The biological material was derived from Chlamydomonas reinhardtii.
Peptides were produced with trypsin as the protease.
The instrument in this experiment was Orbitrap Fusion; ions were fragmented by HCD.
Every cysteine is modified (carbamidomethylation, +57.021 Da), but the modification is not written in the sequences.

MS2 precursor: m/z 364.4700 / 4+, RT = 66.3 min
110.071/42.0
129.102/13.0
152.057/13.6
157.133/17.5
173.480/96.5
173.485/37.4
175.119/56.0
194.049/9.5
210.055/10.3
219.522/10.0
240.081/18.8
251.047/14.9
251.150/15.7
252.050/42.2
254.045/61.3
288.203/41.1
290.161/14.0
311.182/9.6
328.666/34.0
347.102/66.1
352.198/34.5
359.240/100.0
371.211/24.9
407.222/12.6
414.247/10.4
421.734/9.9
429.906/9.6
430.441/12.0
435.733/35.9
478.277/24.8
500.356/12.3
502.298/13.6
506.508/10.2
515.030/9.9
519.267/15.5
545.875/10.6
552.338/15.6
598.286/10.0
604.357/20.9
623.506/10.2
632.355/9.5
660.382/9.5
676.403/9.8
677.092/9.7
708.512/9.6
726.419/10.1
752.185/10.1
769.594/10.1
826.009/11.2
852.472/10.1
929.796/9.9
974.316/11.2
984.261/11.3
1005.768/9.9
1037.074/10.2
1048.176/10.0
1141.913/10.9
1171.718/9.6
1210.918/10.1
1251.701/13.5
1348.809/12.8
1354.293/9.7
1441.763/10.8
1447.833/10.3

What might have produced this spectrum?
- TLHPAVHGGILAIR: confident

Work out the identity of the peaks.
y1 +R (175.119); y2 +I (288.203); y3 +A (359.240); y11++ (552.338); y12+++ +H (414.247); b3 +TLH (352.198); b8++ (407.222); b9++ +G (435.733); internal PAVHGG (519.267); H immonium (110.071)

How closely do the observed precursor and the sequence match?
theoretical_mz=364.4702; error=-0.6 ppm.